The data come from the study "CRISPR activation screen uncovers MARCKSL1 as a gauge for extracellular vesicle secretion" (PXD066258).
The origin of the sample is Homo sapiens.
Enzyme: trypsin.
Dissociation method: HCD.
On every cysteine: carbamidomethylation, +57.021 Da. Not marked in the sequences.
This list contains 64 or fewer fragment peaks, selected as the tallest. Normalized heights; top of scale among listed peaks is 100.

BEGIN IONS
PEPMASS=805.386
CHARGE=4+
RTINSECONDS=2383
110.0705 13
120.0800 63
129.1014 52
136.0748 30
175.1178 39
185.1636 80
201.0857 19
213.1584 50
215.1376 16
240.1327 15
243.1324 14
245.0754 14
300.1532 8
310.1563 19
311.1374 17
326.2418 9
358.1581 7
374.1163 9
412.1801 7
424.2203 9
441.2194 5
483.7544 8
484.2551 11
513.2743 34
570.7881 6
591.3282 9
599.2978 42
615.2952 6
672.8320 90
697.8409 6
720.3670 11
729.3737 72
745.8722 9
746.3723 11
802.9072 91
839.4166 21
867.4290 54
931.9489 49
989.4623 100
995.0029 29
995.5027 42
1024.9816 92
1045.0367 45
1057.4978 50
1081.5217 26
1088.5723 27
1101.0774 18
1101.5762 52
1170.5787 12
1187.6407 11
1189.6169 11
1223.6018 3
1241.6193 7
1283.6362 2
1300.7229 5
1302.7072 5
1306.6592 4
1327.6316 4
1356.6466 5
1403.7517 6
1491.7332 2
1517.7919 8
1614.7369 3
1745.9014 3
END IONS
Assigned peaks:
175.12  y1+
441.22  y3+
513.27  y8++
570.79  y9++
599.30  y10++
672.83  y11++
729.37  y12++
802.91  y13++
867.43  y14++
931.95  y15++
989.46  y16++
1024.98  y17++
1081.52  y18++
615.30  b5+
1057.50  b9+
1170.58  b10+
1241.62  b11+
1356.65  b12+
1614.74  b14+
1327.63  y11-NH3+
720.37  y12-H2O++
240.13  b2-H2O+
839.42  b7-H2O+
1223.60  b11-H2O+
201.09  internal-EA
215.14  internal-LE-CO
243.13  internal-LE
245.08  internal-ED
300.15  internal-LAD
358.16  internal-LED
374.12  internal-DEE
110.07  immonium H
120.08  immonium F
Call: EKLEDLEAELADEEFLFGDVELSRHER
Estimated confidence: near certain, 99%
Chemical formula: C140H216N36O51; Protein match: Pre-mRNA-splicing factor ATP-dependent RNA helicase DHX16 (DHX16, O60231); Neutral mass: 3217.515 Da; Order taken from the database: E1-D5, L6-E9, V20-R24, H25-E26